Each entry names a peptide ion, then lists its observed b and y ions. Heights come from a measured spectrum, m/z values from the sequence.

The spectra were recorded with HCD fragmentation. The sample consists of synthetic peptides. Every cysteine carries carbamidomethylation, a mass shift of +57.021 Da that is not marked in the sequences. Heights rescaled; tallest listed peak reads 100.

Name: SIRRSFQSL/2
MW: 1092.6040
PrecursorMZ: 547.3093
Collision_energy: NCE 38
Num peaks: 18
132.102 73 y_1
201.123 41 b_2
219.134 100 y_2
257.166 13 b_4(2+)
300.682 24 b_5(2+)
347.193 7 y_3
357.224 11 b_3
374.217 54 b_6(2+)
438.246 45 b_7(2+)
447.251 96 y_7(2+)
481.762 46 b_8(2+)
503.793 9 y_8(2+)
513.326 7 b_4
600.358 4 b_5
737.394 23 y_6
747.426 34 b_6
875.485 5 b_7
893.495 4 y_7

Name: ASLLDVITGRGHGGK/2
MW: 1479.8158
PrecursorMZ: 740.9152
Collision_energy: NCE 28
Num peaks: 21
147.113 60 y_1
204.134 18 y_2
261.156 33 y_3
272.160 72 b_3
385.245 30 b_4
491.283 32 y_10(2+)
500.271 42 b_5
548.797 13 y_11(2+)
599.340 30 b_6
605.339 51 y_12(2+)
661.881 33 y_13(2+)
667.862 22 b_14(2+)
668.359 71 y_7
705.397 44 y_14(2+)
769.406 100 y_8
882.490 97 y_9
981.559 53 y_10
1026.594 12 b_10
1096.586 82 y_11
1209.670 35 y_12
1220.675 26 b_12

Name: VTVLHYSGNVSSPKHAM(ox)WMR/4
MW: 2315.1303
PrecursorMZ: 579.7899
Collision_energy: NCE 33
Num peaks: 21
175.119 52 y_1
201.123 100 b_2
424.189 13 y_6(2+)
536.763 62 y_8(2+)
579.301 31 b_11(2+)
623.795 42 y_10(2+)
635.295 73 y_16(3+)
639.274 12 y_4
672.989 15 y_17(3+)
673.329 43 y_11(2+)
706.012 30 y_18(3+)
710.311 48 y_5
730.350 11 y_12(2+)
739.695 27 y_19(3+)
758.861 11 y_13(2+)
802.377 53 y_14(2+)
803.920 11 b_15(2+)
847.370 59 y_6
883.909 56 y_15(2+)
952.438 17 y_16(2+)
971.495 74 b_9

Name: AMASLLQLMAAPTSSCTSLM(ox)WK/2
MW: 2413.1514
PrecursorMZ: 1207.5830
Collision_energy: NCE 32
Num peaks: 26
147.113 4 y_1
203.085 12 b_2
274.122 10 b_3
333.192 12 y_2
361.154 10 b_4
474.238 20 b_5
480.228 23 y_3
587.322 19 b_6
593.312 13 y_4
680.344 16 y_5
715.381 20 b_7
781.391 8 y_6
828.465 31 b_8
941.422 7 y_7
959.505 11 b_9
1028.454 7 y_8
1030.542 9 b_10
1101.579 3 b_11
1115.486 7 y_9
1216.534 3 y_10
1313.586 100 y_11
1384.624 40 y_12
1455.661 29 y_13
1586.701 26 y_14
1699.785 12 y_15
1827.844 4 y_16

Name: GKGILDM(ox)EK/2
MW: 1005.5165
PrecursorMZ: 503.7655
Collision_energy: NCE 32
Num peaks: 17
147.113 8 y_1
186.124 60 b_2
243.145 10 b_3
276.155 5 y_2
356.229 9 b_4
382.697 1 y_6(2+)
411.207 1 y_7(2+)
423.191 20 y_3
469.313 3 b_5
475.255 13 y_8(2+)
538.218 23 y_4
584.340 4 b_6
651.302 50 y_5
731.376 2 b_7
764.386 15 y_6
821.407 100 y_7
860.418 2 b_8

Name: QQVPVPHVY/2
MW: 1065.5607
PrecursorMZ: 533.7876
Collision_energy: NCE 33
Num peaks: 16
182.081 7 y_1
257.124 26 b_2
281.150 7 y_2
356.193 35 b_3
356.195 35 y_6(2+)
393.716 2 b_7(2+)
418.208 10 y_3
443.251 2 b_8(2+)
453.246 1 b_4
515.261 100 y_4
552.314 2 b_5
614.330 7 y_5
649.367 2 b_6
711.382 47 y_6
786.426 1 b_7
810.451 14 y_7

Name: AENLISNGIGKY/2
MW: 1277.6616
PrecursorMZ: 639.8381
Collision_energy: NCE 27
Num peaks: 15
182.081 21 y_1
201.087 45 b_2
310.176 10 y_2
315.130 86 b_3
367.198 44 y_3
428.214 63 b_4
480.282 6 y_4
537.303 15 y_5
541.298 16 b_5
651.346 14 y_6
738.378 100 y_7
799.394 5 b_8
851.462 93 y_8
964.546 24 y_9
1078.589 38 y_10

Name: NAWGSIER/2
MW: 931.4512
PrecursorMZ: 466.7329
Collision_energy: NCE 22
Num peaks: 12
175.119 1 y_1
186.087 34 b_2
304.162 3 y_2
372.167 27 b_3
374.193 19 y_6(2+)
409.711 5 y_7(2+)
417.246 3 y_3
429.188 3 b_4
504.278 8 y_4
561.299 92 y_5
747.378 100 y_6
818.416 4 y_7

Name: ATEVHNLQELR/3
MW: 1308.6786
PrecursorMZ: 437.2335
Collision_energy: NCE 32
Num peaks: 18
173.092 27 b_2
175.119 48 y_1
288.203 36 y_2
383.198 3 b_7(2+)
417.246 38 y_3
455.249 100 y_7(2+)
504.783 24 y_8(2+)
538.262 3 b_5
545.304 47 y_4
569.304 11 y_9(2+)
619.828 20 y_10(2+)
652.305 3 b_6
658.388 44 y_5
765.389 2 b_7
772.431 94 y_6
893.448 2 b_8
909.490 31 y_7
1008.559 5 y_8